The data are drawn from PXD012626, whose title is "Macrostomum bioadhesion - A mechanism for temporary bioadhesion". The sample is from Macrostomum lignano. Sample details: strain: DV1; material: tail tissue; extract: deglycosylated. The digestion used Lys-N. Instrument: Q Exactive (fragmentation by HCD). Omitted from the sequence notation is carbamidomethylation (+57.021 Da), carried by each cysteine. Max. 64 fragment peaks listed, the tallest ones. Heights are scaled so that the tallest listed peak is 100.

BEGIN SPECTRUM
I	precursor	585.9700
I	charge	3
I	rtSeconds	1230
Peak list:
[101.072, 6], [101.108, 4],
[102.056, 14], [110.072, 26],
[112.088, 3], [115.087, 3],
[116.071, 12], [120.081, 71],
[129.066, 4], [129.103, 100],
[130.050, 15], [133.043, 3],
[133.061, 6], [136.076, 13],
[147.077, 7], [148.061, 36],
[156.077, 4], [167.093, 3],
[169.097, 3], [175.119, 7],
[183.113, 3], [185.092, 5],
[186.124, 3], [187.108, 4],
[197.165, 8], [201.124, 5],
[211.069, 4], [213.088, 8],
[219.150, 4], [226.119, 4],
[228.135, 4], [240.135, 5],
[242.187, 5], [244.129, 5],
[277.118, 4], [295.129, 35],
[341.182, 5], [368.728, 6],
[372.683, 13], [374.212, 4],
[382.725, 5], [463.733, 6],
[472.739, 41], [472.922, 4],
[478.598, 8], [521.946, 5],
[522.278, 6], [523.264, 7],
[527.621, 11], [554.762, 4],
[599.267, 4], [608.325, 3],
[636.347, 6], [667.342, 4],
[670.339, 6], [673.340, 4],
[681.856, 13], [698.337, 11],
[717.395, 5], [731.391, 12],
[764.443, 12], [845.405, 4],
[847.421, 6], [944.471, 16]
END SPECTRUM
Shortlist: {"KLKEQHPDKEEVFE": "highly likely, 90%"}
Mods: none
Precursor mass error: +2.4 ppm
Bonds covered: 5 of 13
Order not shown by the fragments: K1-L2, K3-H6, P7-E11
Annotation:
ion	m/z
immonium Q	101.072
a1	101.108
immonium E	102.056
immonium H	110.072
immonium F	120.081
y1-H2O	130.050
y1	148.061
b2	242.187
y2-H2O	277.118
y2	295.129
internal-PDK	341.182
b6-NH3^2+	374.212
b6^2+	382.725
internal-KEQH	523.264
internal-PDKEE	599.267
b10-H2O^2+	608.325
b11-NH3^2+	673.340
b11^2+	681.856
internal-PDKEEV	698.337
b12^2+	731.391
b6	764.443